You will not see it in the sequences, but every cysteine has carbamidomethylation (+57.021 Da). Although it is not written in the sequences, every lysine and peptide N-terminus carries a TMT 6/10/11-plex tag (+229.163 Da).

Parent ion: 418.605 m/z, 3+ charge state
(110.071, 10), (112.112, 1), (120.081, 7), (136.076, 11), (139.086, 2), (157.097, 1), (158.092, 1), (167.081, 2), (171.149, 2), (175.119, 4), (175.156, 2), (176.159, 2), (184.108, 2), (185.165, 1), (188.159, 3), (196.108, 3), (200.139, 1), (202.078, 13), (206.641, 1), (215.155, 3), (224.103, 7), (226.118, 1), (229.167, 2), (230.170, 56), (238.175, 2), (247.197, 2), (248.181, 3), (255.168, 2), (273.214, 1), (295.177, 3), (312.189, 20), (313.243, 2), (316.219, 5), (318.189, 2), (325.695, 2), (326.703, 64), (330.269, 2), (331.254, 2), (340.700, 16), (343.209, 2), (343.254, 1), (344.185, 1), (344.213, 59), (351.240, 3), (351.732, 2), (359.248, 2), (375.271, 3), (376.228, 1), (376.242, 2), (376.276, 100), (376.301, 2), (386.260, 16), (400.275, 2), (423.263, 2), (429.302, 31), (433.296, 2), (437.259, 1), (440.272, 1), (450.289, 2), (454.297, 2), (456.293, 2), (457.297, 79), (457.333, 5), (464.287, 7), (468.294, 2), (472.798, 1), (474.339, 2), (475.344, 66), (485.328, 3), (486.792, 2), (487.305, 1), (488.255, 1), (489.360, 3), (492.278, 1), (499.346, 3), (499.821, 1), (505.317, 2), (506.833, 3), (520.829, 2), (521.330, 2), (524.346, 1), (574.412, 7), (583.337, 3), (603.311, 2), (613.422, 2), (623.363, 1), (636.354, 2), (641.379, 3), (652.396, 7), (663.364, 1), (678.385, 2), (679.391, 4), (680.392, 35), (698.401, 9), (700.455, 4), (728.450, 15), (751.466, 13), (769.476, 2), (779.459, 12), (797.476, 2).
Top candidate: no peptide assigned
Neutral mass: 1252.793 Da

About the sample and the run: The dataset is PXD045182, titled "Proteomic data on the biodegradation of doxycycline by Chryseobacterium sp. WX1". Derived from Chryseobacterium sp. P567. Conditions of this sample: strain: WX1; material: cells; time: 24 h; medium: doxycycline degradation medium. Cleaved with trypsin. Precursors were fragmented using HCD; instrument: Orbitrap Exploris 480.